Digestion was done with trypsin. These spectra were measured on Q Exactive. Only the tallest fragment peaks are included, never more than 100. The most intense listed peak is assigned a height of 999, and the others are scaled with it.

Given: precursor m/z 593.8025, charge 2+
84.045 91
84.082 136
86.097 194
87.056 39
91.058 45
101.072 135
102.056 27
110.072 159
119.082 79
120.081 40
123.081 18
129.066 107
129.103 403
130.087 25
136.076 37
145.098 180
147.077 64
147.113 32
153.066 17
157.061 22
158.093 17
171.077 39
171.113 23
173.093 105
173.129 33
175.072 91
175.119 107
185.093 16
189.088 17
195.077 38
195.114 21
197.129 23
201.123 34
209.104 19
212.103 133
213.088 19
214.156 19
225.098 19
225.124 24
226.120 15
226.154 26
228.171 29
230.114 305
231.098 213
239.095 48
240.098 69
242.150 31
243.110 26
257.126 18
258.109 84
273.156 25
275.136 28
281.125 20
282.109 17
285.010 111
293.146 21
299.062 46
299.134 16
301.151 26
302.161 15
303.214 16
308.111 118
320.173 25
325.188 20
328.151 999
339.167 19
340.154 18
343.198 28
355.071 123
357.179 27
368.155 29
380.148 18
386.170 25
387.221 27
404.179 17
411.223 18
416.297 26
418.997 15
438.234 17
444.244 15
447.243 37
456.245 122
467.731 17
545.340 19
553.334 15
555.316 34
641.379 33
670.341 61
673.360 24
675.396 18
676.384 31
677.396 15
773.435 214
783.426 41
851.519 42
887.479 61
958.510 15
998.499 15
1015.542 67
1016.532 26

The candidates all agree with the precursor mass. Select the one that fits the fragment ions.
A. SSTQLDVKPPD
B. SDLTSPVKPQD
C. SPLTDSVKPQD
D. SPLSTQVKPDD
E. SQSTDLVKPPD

Answer: A
In terms of matched b and y ions, the counts are 8 for A, 0 for B, 2 for C, 1 for D and 6 for E.

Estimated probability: 99%
Peak assignments: 231.098 y2, 328.151 y3, 456.245 y4, 555.316 y5, 670.341 y6, 783.426 y7, 175.072 b2, 404.179 b4, 213.088 y2-H2O, 438.234 y4-H2O, 447.243 y8-H2O(2+), 157.061 b2-H2O, 258.109 b3-H2O, 386.170 b4-H2O, 147.077 a2, 325.188 int. TQL-H2O, 343.198 int. TQL, 357.179 int. QLD, 84.045 Q-NH3 immonium, 84.082 K-NH3 immonium, 86.097 L/I immonium, 101.072 Q immonium